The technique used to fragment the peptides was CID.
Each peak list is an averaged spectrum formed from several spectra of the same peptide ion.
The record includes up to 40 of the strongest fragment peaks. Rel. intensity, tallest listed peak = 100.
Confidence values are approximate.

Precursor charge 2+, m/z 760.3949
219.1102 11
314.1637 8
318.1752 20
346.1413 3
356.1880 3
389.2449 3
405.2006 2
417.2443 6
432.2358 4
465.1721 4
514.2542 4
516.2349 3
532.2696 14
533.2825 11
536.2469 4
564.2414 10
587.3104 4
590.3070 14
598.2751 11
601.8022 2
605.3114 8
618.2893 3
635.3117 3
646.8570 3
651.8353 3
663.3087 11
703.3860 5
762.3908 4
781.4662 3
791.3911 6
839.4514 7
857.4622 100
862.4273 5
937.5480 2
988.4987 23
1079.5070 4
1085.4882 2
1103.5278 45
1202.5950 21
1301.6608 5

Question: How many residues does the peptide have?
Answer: Its length is 15 residues.

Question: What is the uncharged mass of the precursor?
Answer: The value is 1518.775 Da, the product of (m/z − 1.00728) and 2.

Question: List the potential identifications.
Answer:
- AFVVDMPGLGTGDIK (99%)

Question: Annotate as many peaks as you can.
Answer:
432.2358,y4
533.2825,y5
590.3070,y6
703.3860,y7
857.4622,y9
988.4987,y10
1103.5278,y11
1202.5950,y12
601.8022,y12++
1301.6608,y13
219.1102,b2
318.1752,b3
417.2443,b4
532.2696,b5
663.3087,b6
839.4514,y9-H2O
514.2542,b5-H2O
389.2449,a4
635.3117,a6
314.1637,internal-VVD
346.1413,internal-VDM